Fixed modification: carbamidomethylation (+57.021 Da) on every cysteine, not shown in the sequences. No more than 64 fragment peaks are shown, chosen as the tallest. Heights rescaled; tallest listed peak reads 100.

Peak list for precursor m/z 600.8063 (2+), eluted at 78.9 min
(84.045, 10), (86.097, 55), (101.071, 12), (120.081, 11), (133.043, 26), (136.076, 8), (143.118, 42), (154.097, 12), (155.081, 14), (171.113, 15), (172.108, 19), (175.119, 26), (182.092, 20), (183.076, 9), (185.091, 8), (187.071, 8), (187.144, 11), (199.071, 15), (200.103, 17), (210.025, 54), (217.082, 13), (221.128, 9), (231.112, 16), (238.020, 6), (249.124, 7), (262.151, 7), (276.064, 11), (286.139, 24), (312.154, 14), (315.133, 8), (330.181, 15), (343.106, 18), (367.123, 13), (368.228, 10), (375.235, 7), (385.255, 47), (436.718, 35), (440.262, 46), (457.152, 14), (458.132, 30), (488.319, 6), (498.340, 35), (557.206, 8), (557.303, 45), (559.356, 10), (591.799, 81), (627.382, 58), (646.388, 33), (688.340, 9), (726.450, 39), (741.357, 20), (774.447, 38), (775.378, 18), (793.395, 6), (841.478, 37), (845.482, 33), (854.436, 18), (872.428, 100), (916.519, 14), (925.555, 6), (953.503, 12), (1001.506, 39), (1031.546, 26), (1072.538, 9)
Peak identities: immonium E-H2O = 84.045, immonium L/I = 86.097, a1 = 101.071, immonium C(cam) = 133.043, a2 = 172.108, y1 = 175.119, b2-H2O = 182.092, b2-NH3 = 183.076, b2 = 200.103, internal-CD = 276.064, b3-NH3 = 343.106, y3-NH3 = 368.228, y3 = 385.255, b4-H2O = 457.152, b4-NH3 = 458.132, y4 = 498.340, b5-NH3 = 557.206, prec-H2O^2+ = 591.799, y5 = 627.382, y6 = 726.450, y7 = 841.478, y8 = 1001.506, y9 = 1072.538
Leading candidate: QACDVELPLR - almost certain
Monoisotopic mass: 1199.5969 Da | Precursor mass error: +1.0 ppm | Bonds covered: 8 of 9 | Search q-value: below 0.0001 | Protein match: PvdL (pvdL, Q9I157) | Position in protein: 1681-1690 | Measured neutral mass: 1199.598 Da
Looks chimeric with: GIDAAQSALLSR, charge 2, m/z 601.33; its peaks: b2 = 171.113, y2 = 262.151, b3 = 286.139, y3 = 375.235, y4 = 488.319, y5 = 559.356, y6 = 646.388, y7 = 774.447, y8 = 845.482, y9 = 916.519, y10 = 1031.546

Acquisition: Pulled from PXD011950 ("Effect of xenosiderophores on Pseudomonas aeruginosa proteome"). The sample material stems from Pseudomonas aeruginosa PAO1. Conditions of this sample: strain: PAO1; material: cell lysate; medium: iron-starvation medium. For digestion, trypsin was used. Instrument | Q Exactive.